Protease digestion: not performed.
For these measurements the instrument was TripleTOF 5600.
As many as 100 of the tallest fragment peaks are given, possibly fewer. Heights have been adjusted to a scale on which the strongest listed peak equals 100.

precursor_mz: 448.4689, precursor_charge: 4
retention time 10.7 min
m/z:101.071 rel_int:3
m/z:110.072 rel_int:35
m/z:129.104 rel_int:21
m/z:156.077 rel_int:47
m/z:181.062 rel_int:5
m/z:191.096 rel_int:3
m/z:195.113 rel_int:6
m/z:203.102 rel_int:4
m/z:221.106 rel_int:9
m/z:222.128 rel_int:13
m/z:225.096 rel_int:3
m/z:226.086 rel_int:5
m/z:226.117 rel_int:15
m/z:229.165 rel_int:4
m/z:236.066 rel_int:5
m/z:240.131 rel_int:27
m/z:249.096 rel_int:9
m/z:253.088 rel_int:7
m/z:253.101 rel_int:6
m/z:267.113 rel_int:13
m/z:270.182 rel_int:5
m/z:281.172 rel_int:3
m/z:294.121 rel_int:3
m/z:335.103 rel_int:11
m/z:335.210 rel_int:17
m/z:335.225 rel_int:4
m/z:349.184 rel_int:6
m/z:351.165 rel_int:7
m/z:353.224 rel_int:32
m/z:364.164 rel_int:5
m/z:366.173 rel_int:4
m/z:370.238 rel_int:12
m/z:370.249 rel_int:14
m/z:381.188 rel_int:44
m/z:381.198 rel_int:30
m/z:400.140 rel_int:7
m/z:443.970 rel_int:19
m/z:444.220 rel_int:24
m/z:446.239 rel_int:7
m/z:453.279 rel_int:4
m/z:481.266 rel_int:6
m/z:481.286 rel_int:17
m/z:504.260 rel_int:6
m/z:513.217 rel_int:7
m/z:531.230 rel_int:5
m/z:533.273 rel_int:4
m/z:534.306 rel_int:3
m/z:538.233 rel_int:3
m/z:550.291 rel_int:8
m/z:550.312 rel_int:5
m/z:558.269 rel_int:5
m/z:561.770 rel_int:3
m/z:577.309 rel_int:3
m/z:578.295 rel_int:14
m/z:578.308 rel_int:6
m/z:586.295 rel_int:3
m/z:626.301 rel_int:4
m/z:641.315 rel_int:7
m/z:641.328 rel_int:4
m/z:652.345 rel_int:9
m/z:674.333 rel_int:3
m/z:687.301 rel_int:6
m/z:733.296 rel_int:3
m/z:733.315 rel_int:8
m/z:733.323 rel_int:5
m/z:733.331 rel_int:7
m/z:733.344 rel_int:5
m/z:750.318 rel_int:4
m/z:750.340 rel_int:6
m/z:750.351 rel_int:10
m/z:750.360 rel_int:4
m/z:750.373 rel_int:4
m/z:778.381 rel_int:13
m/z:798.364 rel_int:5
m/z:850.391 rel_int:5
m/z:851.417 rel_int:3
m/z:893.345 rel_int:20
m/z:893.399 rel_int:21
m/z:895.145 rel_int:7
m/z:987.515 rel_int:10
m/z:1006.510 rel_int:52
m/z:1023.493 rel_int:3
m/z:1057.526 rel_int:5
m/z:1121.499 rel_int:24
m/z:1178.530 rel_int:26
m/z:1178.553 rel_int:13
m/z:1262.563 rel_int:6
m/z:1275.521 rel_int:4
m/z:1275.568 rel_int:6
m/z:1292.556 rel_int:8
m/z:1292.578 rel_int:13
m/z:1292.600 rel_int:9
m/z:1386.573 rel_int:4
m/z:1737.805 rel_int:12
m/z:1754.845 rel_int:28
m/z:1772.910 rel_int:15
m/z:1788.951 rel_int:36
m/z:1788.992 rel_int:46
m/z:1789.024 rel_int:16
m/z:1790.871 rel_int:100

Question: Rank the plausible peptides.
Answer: EKLQNGDLDHM(ox)IPQH
Match probability: 99%

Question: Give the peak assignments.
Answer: 101.07 is immonium Q, 110.07 is immonium H, 156.08 is y1, 191.10 is y3 2+, 240.13 is b2-H2O, 267.11 is y2-NH3, 353.22 is b3-H2O, 364.16 is y3-NH3, 366.17 is internal-LDH, 370.25 is internal-KLQ, 381.19 is y3, 443.97 is precursor-H2O 4+, 444.22 is precursor-NH3 4+, 481.29 is b4-H2O, 513.22 is internal-LDHM(ox), 577.31 is y5-CH4SO, 641.32 is y5, 652.35 is b6-H2O, 778.38 is y6, 893.40 is y7, 1006.51 is y8, 1121.50 is y9, 1178.53 is y10, 1275.52 is y11-NH3, 1292.58 is y11, 1790.87 is precursor

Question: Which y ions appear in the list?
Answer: y1, y3, y5, y6, y7, y8, y9, y10 and y11.